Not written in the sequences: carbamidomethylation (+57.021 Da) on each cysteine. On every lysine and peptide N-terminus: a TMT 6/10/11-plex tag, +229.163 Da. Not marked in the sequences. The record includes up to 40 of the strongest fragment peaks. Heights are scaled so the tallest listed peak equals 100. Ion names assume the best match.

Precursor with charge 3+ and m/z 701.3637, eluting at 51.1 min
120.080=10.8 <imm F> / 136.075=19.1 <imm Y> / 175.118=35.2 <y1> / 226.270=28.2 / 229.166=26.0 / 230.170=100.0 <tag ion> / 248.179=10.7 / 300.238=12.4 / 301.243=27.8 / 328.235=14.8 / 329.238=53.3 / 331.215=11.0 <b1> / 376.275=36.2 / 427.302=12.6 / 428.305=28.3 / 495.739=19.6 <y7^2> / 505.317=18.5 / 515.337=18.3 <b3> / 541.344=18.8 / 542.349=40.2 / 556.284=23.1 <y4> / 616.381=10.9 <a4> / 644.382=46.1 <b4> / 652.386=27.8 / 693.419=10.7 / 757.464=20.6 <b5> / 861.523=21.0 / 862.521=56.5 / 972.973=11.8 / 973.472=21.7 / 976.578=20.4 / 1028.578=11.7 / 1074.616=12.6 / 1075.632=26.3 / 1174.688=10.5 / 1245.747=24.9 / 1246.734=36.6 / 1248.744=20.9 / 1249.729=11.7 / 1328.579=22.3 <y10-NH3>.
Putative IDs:
1. TLAELPEEYRDFYAR - 99%
Modified residues: only the fixed ones
Chemical formula: C93[13C]4H145N22[15N]O29
Error: +0.5 ppm
Cleavages seen: 7 of 14
Protein's organism: Homo sapiens
Order not shown by the fragments: L2-A3, P6-E8, Y9-D11, F12-A14

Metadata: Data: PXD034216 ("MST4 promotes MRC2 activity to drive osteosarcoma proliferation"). The sample analysed here came from Homo sapiens. Sample details: strain: SaOS-2; material: osteosarcoma cells; tmt mix: MST4 overexpression and empty vector control, three replicates each. Digestion enzyme: trypsin. Fragmentation by HCD; spectra measured on Orbitrap Fusion.